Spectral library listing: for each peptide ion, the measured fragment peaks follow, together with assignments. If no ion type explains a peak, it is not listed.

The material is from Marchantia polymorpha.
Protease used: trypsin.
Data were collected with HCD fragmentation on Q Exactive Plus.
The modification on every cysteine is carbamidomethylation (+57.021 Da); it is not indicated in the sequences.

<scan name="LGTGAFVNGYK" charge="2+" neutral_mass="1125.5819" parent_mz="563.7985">
<mz_values>120.0808 129.1019 130.0857 131.0813 136.0753 141.0655 143.1175 147.1124 159.0761 171.1123 212.1019 230.1131 272.1644 287.1348 310.1746 311.1695 367.1980 382.2049 399.7097 469.7403 481.2386 498.2496 554.7883 580.3094 710.3439 727.3773 781.3837 798.4097 799.3994 855.4336 956.4869 995.4868 996.4752 1013.5023</mz_values>
<intensity_values>54 27 13 13 46 9 59 31 39 71 20 19 19 12 9 10 31 14 8 26 51 92 37 52 8 100 13 62 9 99 40 24 16 82</intensity_values>
<assignment>"imm. F" "y1-H2O" "y1-NH3" "GT-CO internal" "imm. Y" "GT-H2O internal" "a2" "y1" "GT internal" "b2" "TGA-H2O internal" "TGA internal" "b3" "GTGA internal" "y2" "b4-H2O" "y3" "b5-H2O" "y7++" "y9-H2O++" "y4" "y10-H2O++" "precursor-H2O++" "y5" "y6-NH3" "y6" "y7-NH3" "y7" "b9-H2O" "y8" "y9" "y10-H2O" "y10-NH3" "y10"</assignment>
</scan>
ID confidence: very high, 99%

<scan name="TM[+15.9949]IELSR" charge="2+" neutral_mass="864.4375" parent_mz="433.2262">
<mz_values>102.0553 158.0920 175.1191 185.0919 231.0788 249.0897 262.1505 350.7022 362.1756 375.2345 382.7020 401.2269 486.2660 504.2764 617.3607 700.3947 764.3972</mz_values>
<intensity_values>6 4 22 19 4 33 5 9 4 19 6 21 5 39 100 6 6</intensity_values>
<assignment>"imm. E" "y1-NH3" "y1" "b2-CH4SO" "b2-H2O" "b2" "y2" "y6-CH4SO++" "b3" "y3" "y6++" "precursor-CH4SO++" "y4-H2O" "y4" "y5" "y6-CH4SO" "y6"</assignment>
</scan>
ID confidence: high, 90%
Next best: TM[+15.9949]LELSR [very low, 10%]